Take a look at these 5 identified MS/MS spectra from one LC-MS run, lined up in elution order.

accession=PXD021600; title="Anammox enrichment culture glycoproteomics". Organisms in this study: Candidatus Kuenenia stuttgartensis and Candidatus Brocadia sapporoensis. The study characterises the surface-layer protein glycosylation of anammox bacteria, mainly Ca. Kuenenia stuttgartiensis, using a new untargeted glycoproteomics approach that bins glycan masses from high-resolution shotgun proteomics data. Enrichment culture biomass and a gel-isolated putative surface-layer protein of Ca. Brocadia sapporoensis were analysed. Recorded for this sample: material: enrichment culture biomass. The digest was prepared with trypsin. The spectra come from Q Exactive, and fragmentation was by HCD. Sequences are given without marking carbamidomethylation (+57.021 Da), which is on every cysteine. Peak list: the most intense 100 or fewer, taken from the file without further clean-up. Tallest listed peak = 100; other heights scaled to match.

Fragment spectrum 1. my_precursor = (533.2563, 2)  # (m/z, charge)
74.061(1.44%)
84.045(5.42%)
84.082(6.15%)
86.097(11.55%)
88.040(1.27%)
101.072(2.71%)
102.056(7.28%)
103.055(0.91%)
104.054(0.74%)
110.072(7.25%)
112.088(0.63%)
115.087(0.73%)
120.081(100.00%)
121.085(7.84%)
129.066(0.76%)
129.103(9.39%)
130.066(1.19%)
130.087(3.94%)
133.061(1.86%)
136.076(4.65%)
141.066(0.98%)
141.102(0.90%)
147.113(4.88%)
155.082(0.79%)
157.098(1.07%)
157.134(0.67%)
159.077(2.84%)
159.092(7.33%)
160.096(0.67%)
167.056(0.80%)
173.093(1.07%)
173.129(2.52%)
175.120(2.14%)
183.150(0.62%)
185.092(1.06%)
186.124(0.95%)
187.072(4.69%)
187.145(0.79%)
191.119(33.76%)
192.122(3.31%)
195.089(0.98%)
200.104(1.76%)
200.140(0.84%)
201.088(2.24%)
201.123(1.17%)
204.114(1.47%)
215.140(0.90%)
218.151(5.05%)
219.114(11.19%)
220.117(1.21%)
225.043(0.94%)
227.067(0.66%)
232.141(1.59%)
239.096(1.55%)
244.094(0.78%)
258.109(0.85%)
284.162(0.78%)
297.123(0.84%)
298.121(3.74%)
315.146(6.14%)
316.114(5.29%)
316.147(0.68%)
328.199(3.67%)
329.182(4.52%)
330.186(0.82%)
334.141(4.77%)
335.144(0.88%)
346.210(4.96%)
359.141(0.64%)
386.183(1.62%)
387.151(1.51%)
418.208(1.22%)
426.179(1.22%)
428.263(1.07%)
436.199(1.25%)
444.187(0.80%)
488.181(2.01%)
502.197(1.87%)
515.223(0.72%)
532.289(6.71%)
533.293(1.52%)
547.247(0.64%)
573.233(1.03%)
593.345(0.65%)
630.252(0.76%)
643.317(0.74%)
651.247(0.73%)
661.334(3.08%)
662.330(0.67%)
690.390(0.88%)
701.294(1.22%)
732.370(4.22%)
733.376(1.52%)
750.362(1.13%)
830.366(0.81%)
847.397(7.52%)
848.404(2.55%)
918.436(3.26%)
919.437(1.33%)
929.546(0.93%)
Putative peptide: FADAEWQAK (99%)
Precursor error: +5.0 ppm
Bonds covered: 7 of 8
Neutral mass: 1064.498 Da
Matched peaks:
- E-H2O immonium, 84.045
- K-NH3 immonium, 84.082
- D immonium, 88.040
- Q immonium, 101.072
- E immonium, 102.056
- F immonium, 120.081
- F immonium 13C, 121.085
- y1-H2O, 129.103
- y1-NH3, 130.087
- y1, 147.113
- int. AD-CO, 159.077
- W immonium, 159.092
- W immonium 13C, 160.096
- int. AE-CO, 173.093
- int. AD, 187.072
- a2, 191.119
- a2 13C, 192.122
- int. QA, 200.104
- y2-H2O, 200.140
- int. AE, 201.088
- y2-NH3, 201.123
- y2, 218.151
- b2, 219.114
- b2 13C, 220.117
- int. ADA, 258.109
- int. WQ, 315.146
- int. DAE, 316.114
- int. WQ 13C, 316.147
- y3-H2O, 328.199
- y3-NH3, 329.182
- y3-NH3 13C, 330.186
- b3, 334.141
- b3 13C, 335.144
- y3, 346.210
- int. WQA, 386.183
- int. ADAE, 387.151
- int. EWQ-H2O, 426.179
- int. EWQ, 444.187
- int. DAEW, 502.197
- int. AEWQ, 515.223
- y5-H2O, 643.317
- y5, 661.334
- y6, 732.370
- y6 13C, 733.376
- y7-NH3, 830.366
- y7, 847.397
- y7 13C, 848.404
- y8, 918.436
- y8 13C, 919.437

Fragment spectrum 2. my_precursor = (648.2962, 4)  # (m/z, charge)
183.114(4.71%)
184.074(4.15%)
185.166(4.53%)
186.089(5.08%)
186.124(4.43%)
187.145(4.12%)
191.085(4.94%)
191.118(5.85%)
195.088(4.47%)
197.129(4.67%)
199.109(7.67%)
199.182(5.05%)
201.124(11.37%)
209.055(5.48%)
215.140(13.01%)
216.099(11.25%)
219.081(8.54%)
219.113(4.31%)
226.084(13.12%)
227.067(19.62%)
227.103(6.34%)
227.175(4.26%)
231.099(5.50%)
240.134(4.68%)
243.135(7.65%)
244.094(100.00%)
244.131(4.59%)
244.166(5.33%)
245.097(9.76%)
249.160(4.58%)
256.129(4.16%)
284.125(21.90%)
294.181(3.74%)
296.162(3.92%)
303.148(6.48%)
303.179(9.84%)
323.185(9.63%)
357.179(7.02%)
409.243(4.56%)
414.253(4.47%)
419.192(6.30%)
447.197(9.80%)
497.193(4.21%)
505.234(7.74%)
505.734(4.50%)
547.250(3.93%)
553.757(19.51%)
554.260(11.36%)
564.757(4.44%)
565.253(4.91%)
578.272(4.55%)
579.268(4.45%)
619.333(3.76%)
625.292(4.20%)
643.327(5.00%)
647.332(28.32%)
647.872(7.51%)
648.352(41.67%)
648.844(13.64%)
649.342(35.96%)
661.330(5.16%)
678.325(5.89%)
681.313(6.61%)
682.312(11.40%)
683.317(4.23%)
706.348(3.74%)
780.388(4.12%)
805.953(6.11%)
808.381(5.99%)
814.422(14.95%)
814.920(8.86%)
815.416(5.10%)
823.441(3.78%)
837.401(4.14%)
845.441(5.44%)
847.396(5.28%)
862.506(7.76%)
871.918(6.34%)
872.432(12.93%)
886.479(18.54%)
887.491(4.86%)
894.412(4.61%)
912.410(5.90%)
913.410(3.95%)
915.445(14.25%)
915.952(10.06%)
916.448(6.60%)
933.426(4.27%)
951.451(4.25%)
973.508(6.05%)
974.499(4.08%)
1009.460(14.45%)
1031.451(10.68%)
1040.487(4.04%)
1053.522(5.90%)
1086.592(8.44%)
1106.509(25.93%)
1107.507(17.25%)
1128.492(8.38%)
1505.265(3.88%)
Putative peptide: DQIPGEYGGGGMHGKPPGSSPHGSFH (90%)
Precursor error: +3.9 ppm
Bonds covered: 12 of 25
Taxon: Kuenenia stuttgartiensis
Neutral mass: 2589.156 Da
Matched peaks:
- a2, 216.099
- b2-H2O, 226.084
- b2-NH3, 227.067
- b2, 244.094
- b2 13C, 245.097
- int. PGE, 284.125
- y2, 303.148
- int. HGK, 323.185
- b3, 357.179
- y8-H2O^2+, 419.192
- y4, 447.197
- y10^2+, 505.234
- y10^2+ 13C, 505.734
- y11^2+, 553.757
- y11^2+ 13C, 554.260
- b18^3+, 579.268
- y6, 681.313
- y17^2+, 837.401
- y19^2+, 894.412
- y9, 912.410
- y9 13C, 913.410
- y10, 1009.460
- b11, 1031.451
- y11, 1106.509
- y11 13C, 1107.507

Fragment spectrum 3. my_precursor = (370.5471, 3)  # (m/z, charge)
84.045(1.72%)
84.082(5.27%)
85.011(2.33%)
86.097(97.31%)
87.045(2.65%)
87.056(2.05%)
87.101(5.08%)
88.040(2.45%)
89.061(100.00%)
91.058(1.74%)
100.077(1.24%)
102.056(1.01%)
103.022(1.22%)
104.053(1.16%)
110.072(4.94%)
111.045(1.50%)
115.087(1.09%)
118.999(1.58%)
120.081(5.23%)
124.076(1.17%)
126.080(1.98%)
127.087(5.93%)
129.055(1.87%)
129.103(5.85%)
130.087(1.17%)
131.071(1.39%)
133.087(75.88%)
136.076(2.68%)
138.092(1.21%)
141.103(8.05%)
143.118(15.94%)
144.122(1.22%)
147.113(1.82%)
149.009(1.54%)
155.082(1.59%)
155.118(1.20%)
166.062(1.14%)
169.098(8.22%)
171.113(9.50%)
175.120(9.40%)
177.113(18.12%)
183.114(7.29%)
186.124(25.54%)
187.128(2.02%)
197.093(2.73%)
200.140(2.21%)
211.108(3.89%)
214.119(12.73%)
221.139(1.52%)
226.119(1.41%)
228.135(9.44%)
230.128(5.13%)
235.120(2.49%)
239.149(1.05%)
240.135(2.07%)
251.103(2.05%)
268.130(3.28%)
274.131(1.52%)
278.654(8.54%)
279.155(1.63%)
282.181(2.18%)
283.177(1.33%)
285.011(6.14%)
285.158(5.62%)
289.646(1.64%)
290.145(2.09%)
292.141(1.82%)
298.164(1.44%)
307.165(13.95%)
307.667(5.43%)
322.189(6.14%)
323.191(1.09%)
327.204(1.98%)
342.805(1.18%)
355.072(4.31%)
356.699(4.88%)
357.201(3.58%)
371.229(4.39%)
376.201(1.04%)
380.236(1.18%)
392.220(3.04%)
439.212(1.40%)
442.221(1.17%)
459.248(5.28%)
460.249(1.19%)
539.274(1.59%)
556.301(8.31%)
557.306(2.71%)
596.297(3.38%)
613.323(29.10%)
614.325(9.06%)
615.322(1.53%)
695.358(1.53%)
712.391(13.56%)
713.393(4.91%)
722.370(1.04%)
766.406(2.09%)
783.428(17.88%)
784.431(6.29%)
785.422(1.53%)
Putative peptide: INVAVGPHFR (99%)
Precursor error: +4.8 ppm
Bonds covered: 8 of 9
Taxon: Kuenenia stuttgartiensis
Neutral mass: 1108.619 Da
Matched peaks:
- L/I immonium, 86.097
- N immonium, 87.056
- L/I immonium 13C, 87.101
- H immonium, 110.072
- F immonium, 120.081
- int. GP-CO, 127.087
- int. VA-CO, 143.118
- int. VA-CO 13C, 144.122
- int. GP, 155.082
- int. VA, 171.113
- y1, 175.120
- int. NV-CO, 186.124
- int. NV-CO 13C, 187.128
- a2, 200.140
- b2-NH3, 211.108
- int. NV, 214.119
- b2, 228.135
- y3^2+, 230.128
- int. PH, 235.120
- y4^2+, 278.654
- y4^2+ 13C, 279.155
- int. NVA, 285.158
- int. GPH, 292.141
- y5^2+, 307.165
- y5^2+ 13C, 307.667
- y2, 322.189
- y2 13C, 323.191
- b3, 327.204
- y6^2+, 356.699
- y6^2+ 13C, 357.201
- y7^2+, 392.220
- int. GPHF, 439.212
- y3-NH3, 442.221
- y3, 459.248
- y3 13C, 460.249
- y4-NH3, 539.274
- y4, 556.301
- y4 13C, 557.306
- y5-NH3, 596.297
- y5, 613.323
- y5 13C, 614.325
- y6-NH3, 695.358
- y6, 712.391
- y6 13C, 713.393
- y7-NH3, 766.406
- y7, 783.428
- y7 13C, 784.431

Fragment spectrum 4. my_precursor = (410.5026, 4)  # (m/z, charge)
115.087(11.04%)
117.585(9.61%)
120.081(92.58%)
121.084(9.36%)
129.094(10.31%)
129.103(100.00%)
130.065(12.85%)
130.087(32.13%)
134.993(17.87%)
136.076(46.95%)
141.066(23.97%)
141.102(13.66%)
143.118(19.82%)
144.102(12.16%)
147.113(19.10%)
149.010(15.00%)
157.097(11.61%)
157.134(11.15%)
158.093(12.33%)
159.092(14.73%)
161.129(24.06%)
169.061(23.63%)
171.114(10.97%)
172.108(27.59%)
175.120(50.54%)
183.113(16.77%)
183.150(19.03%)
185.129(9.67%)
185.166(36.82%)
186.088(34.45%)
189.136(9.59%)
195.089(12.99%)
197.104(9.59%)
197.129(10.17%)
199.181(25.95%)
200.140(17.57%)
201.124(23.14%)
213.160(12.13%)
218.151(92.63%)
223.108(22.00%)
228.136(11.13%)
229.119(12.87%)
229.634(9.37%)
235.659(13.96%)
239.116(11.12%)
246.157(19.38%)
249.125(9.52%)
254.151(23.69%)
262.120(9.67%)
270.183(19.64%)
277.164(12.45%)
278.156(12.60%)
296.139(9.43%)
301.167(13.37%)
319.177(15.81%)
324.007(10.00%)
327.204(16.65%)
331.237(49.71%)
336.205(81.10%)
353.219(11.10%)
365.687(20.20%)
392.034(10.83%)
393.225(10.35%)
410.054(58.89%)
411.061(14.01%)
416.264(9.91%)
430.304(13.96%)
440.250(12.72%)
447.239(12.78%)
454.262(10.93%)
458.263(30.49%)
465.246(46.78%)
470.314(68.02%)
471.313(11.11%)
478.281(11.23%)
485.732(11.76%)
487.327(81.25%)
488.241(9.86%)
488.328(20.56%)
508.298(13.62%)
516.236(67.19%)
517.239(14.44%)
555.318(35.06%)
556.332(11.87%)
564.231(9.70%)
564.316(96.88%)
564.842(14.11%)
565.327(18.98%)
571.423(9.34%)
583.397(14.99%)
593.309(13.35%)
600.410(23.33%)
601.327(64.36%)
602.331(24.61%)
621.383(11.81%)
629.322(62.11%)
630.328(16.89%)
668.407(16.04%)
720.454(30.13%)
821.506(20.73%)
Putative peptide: ANIVLLGHTHLPVVR (90%)
Precursor error: +5.1 ppm
Bonds covered: 9 of 14
Neutral mass: 1637.981 Da
Matched peaks:
- a2, 158.093
- b2-NH3, 169.061
- y1, 175.120
- b2, 186.088
- y4^2+, 235.659
- y4, 470.314
- y9^2+, 508.298
- y10-NH3^2+, 556.332
- y10^2+, 564.842
- y5, 583.397
- y11^2+, 621.383
- y6, 720.454
- y7, 821.506

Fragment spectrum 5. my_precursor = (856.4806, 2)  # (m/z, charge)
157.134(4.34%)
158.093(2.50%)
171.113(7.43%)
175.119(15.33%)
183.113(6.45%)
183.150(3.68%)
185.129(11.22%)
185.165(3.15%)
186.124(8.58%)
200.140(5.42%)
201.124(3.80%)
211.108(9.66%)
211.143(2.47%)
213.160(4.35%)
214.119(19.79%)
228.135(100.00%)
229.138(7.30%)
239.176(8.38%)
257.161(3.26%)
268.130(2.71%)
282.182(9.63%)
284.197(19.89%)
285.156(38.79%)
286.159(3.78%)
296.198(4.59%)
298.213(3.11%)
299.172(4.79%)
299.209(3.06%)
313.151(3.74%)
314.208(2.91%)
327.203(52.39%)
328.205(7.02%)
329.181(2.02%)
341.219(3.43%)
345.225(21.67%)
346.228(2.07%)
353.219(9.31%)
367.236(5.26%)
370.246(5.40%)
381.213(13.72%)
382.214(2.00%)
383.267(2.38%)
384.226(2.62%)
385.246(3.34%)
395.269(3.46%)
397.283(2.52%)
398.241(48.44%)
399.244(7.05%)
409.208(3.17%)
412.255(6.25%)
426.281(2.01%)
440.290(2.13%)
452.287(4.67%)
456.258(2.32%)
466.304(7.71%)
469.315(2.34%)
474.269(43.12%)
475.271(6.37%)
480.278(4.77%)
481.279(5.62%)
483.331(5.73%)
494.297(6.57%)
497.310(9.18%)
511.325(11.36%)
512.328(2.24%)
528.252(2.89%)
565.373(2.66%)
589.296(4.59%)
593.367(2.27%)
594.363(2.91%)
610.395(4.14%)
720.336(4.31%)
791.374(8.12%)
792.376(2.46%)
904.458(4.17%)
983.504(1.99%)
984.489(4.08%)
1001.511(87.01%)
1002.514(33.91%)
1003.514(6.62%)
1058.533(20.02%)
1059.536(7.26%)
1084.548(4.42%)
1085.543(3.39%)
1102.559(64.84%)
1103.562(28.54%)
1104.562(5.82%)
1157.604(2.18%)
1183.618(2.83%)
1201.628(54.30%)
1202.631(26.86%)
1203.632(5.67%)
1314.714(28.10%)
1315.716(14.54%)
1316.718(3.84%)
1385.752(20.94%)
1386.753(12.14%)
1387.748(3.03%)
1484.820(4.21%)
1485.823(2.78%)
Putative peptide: INVALVTPIAMDEGLR (99%)
Precursor error: +7.5 ppm
Bonds covered: 13 of 15
Neutral mass: 1710.947 Da
Matched peaks:
- int. AL-CO, 157.134
- y1-NH3, 158.093
- int. VA, 171.113
- y1, 175.119
- int. VT-H2O, 183.113
- int. PI-CO, 183.150
- int. AL, 185.129
- int. LV-CO, 185.165
- int. NV-CO, 186.124
- a2, 200.140
- int. VT, 201.124
- b2-NH3, 211.108
- int. PI, 211.143
- int. LV, 213.160
- int. NV, 214.119
- b2, 228.135
- b2 13C, 229.138
- int. PIA, 282.182
- int. VAL, 284.197
- int. NVA, 285.156
- int. NVA 13C, 286.159
- int. LVT-H2O, 296.198
- a3, 299.209
- int. LVT, 314.208
- b3, 327.203
- b3 13C, 328.205
- y3, 345.225
- y3 13C, 346.228
- a4, 370.246
- b4-NH3, 381.213
- b4-NH3 13C, 382.214
- int. VALV, 383.267
- int. ALVT, 385.246
- b4, 398.241
- b4 13C, 399.244
- y4-H2O, 456.258
- y4, 474.269
- y4 13C, 475.271
- a5, 483.331
- b5-NH3, 494.297
- b5, 511.325
- b5 13C, 512.328
- int. PIAMD, 528.252
- y5, 589.296
- b6-NH3, 593.367
- b6, 610.395
- y6, 720.336
- y7, 791.374
- y7 13C, 792.376
- y8, 904.458
- y9-H2O, 983.504
- y9-NH3, 984.489
- y9, 1001.511
- y9 13C, 1002.514
- y9 13C2, 1003.514
- y10-H2O, 1084.548
- y10-H2O 13C, 1085.543
- y10, 1102.559
- y10 13C, 1103.562
- y10 13C2, 1104.562
- y11-H2O, 1183.618
- y11, 1201.628
- y11 13C, 1202.631
- y11 13C2, 1203.632
- y12, 1314.714
- y12 13C, 1315.716
- y12 13C2, 1316.718
- y13, 1385.752
- y13 13C, 1386.753
- y13 13C2, 1387.748
- y14, 1484.820
- y14 13C, 1485.823